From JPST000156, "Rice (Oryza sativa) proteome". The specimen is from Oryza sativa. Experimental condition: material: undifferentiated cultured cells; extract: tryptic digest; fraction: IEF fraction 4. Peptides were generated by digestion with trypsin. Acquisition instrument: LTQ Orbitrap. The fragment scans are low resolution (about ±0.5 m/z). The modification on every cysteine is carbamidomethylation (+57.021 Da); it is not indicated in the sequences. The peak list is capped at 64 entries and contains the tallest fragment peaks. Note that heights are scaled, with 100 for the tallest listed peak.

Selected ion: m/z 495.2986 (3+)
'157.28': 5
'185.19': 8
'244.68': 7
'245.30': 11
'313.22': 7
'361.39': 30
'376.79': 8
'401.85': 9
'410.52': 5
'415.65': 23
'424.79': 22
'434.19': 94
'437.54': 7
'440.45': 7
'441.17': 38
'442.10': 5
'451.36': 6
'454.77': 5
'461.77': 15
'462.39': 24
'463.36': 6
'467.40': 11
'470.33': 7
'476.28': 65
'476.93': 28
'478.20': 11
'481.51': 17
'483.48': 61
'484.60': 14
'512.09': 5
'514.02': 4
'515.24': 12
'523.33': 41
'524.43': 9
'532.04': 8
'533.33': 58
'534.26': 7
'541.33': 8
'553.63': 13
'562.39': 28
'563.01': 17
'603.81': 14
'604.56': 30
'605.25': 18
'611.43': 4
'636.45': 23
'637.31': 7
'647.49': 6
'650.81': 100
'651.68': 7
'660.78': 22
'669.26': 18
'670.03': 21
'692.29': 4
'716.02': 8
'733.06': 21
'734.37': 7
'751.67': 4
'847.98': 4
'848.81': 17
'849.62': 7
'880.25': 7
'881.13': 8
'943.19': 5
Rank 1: KLAPILDEAATTLK
Match probability: 0.99
Elemental formula: C67H118N16O21
Matched intensity: 40%
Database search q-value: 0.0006
Order taken from the database: K1-A3, P4-I5, T12-K14
Peak identities: b3 2+ (157.28), b3 (313.22), y3 (361.39), y8 2+ (424.79), b8 2+ (441.17), y4 (462.39), y4 iso1 (463.36), b9-H2O 2+ (467.40), b9 2+ (476.28), y9 2+ (481.51), b10 2+ (512.09), b5 (523.33), b5 iso1 (524.43), y5 (533.33), y5 iso1 (534.26), b11-H2O 2+ (553.63), b11 2+ (562.39), y6 (604.56), b6 (636.45), b6 iso1 (637.31), b7 (751.67)